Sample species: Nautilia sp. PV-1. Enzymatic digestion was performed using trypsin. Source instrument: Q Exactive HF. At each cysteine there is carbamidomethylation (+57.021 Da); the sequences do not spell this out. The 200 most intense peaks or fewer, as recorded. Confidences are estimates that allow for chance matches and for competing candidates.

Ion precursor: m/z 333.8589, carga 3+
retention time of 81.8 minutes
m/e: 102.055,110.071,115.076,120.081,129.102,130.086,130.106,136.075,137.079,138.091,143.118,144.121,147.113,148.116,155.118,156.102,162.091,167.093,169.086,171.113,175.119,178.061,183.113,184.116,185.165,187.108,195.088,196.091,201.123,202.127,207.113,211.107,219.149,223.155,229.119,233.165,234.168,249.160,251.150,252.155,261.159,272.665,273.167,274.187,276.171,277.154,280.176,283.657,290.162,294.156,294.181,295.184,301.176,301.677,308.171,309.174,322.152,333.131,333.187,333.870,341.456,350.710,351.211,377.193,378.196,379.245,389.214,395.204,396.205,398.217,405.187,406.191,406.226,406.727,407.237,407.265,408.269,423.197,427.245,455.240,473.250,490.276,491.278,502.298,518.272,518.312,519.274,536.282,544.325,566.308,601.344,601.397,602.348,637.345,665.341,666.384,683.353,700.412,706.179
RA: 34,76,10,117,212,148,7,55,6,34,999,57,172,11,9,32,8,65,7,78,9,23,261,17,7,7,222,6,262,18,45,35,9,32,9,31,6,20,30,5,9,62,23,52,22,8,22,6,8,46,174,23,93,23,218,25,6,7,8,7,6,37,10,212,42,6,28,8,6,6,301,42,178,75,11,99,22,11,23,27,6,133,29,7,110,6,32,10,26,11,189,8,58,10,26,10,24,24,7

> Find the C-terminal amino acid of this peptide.
K = lysine.

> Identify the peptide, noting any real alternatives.
GIEVGHIFK (confidence 99%)

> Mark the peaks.
147.113 = y1; 294.181 = y2; 407.265 = y3; 544.325 = y4; 272.665 = y4++; 601.344 = y5; 301.176 = y5++; 700.412 = y6; 350.710 = y6++; 171.113 = b2; 129.102 = y1-H2O; 130.086 = y1-NH3; 276.171 = y2-H2O; 277.154 = y2-NH3; 406.226 = y7-H2O++; 143.118 = a2; 167.093 = int GH-CO; 195.088 = int GH; 201.123 = int EV-CO; 211.107 = int EV-H2O; 223.155 = int HI-CO; 229.119 = int EV; 233.165 = int IF-CO; 251.150 = int HI; 261.159 = int IF; 294.156 = int VGH; 308.171 = int GHI; 398.217 = int HIF; 407.237 = int VGHI; 423.197 = int EVGH; 455.240 = int GHIF; 102.055 = imm E; 110.071 = imm H; 120.081 = imm F; 130.106 = y1-H2O isotope; 144.121 = a2 isotope; 148.116 = y1 isotope; 196.091 = int GH isotope; 202.127 = int EV-CO isotope; 234.168 = int IF-CO isotope; 252.155 = int HI isotope; 273.167 = y4++ isotope; 295.184 = y2 isotope; 301.677 = y5++ isotope; 309.174 = int GHI isotope; 351.211 = y6++ isotope; 406.727 = y7-H2O++ isotope; 408.269 = y3 isotope; 602.348 = y5 isotope

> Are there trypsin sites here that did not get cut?
There are none.

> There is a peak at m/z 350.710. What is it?
The peak at m/z 350.710 is the ion y6++, which here means the last 6 residues (VGHIFK), charge 2+.